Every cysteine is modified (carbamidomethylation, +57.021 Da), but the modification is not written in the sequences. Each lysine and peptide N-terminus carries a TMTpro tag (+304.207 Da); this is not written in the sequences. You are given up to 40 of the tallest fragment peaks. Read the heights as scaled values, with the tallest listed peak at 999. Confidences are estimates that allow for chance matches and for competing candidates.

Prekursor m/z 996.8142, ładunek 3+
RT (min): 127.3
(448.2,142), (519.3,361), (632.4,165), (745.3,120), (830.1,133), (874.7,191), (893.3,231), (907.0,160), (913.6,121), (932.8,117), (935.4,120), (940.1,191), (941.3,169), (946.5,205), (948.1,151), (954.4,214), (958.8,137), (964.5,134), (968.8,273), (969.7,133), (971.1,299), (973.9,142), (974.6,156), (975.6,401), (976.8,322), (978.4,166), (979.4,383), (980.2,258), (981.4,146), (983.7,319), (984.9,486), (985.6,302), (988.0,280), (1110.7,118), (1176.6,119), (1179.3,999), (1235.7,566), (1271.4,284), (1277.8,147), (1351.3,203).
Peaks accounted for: 448.2 (y3), 519.3 (y4), 632.4 (y5), 745.3 (y6), 893.3 (b4), 907.0 (b12++), 946.5 (y8), 1176.6 (y10), 1179.3 (b17++), 1235.7 (b18++), 1271.4 (b19++), 1277.8 (y11), 1351.3 (b20++)
Hits:
1. WCLESSQCQDLTTESNLLACIR	fairly high
Elemental formula: C118[13C]7H203N33[15N]2O43S3
Precursor error: +3.2 ppm
Bonds covered: 9 of 21
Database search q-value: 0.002
Source protein: Pro-opiomelanocortin (Pomc, P01194)
Organism: Rattus norvegicus
Neutral mass: 2987.421 Da
Cleavage: one end was not made by the enzyme

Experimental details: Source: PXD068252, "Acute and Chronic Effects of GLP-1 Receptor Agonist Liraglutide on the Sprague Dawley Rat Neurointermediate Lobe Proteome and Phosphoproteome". The origin of the sample is Rattus norvegicus. The sample: material: neurointermediate lobe of pituitary; strain: Sprague Dawley; fraction: 10. Enzyme: trypsin. Run on Orbitrap Fusion Lumos, fragmented with CID. Fragments were measured at unit resolution, so match them within 0.5 m/z.